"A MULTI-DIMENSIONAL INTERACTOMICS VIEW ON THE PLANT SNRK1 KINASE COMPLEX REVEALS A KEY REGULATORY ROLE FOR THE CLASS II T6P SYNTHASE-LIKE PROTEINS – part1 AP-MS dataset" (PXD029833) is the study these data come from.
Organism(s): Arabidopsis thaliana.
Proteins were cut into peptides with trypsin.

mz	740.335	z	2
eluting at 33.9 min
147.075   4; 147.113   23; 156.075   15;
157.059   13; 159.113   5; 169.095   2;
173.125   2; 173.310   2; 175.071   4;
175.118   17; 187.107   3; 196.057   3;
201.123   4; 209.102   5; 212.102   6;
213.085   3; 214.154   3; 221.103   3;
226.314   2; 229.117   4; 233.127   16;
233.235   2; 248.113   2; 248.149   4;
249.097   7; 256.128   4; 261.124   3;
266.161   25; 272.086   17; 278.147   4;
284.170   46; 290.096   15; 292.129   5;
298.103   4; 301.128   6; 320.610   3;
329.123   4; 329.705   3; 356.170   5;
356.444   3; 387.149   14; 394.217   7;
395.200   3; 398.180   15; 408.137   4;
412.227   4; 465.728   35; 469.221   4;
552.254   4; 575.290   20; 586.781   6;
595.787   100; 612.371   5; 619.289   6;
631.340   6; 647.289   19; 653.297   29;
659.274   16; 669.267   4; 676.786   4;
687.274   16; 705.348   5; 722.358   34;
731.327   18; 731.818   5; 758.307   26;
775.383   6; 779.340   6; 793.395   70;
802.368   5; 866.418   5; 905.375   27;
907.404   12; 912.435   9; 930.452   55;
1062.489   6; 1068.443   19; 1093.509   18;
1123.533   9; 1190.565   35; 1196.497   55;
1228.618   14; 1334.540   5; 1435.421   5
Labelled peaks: y1 = 147.113 | y2 = 284.170 | y3 = 412.227 | y4 = 575.290 | y5 = 722.358 | y6 = 793.395 | y7 = 930.452 | y7(2+) = 465.728 | y8 = 1093.509 | y9 = 1190.565 | y9(2+) = 595.787 | y10(2+) = 653.297 | b2 = 175.071 | b3 = 290.096 | b4 = 387.149 | b6 = 687.274 | b7 = 758.307 | b8 = 905.375 | b9 = 1068.443 | b10 = 1196.497 | y2-H2O = 266.161 | y3-H2O = 394.217 | y3-NH3 = 395.200 | b2-H2O = 157.059 | b3-H2O = 272.086 | b6-H2O = 669.267 | a2 = 147.075 | a6 = 659.274 | prec-H2O(2+) = 731.327 | prec-NH3(2+) = 731.818 | internal HA = 209.102 | internal DP = 213.085 | internal PY-CO = 233.127 | internal PY = 261.124 | internal YQ = 292.129 | internal YH = 301.128 | internal HAF = 356.170 | internal PYH = 398.180
First choice: SSDPYHAFYQHK
Probability: 0.99
Chemical formula: C68H90N18O20
Calculated mass: 1478.6579 Da
Matched intensity: 76%
Cleavages seen: 10 of 11
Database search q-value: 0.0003
Measured neutral mass: 1478.655 Da